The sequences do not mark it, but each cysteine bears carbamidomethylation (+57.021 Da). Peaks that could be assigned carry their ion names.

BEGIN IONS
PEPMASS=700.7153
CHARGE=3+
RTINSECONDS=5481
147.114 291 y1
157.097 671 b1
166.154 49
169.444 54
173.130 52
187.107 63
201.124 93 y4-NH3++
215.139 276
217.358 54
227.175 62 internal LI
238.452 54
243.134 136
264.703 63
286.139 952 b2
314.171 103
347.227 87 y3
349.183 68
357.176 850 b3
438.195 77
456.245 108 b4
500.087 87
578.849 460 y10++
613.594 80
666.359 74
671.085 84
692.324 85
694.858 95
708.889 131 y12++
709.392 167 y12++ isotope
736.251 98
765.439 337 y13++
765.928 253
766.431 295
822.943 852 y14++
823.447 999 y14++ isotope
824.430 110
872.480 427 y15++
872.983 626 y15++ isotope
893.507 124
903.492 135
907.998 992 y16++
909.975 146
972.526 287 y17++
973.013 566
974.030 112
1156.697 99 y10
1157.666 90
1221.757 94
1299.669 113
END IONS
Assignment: [+43.0058]-LEAVDLMEPRLICVATVK 0.99
Chemical formula: C91H158N24O28S2; Protein: Lethal(3)malignant brain tumor-like protein 2 (L3MBTL2, Q969R5); Residues whose order the peaks leave open: M7-E8, P9-A15, T16-V17

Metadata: This one is from Homo sapiens. The sample: strain: U2OS; treatment: untreated; time: 0 h; extract: His10-SUMO-2 conjugate purification (denaturing). The protease here was trypsin. Fragmentation technique: HCD.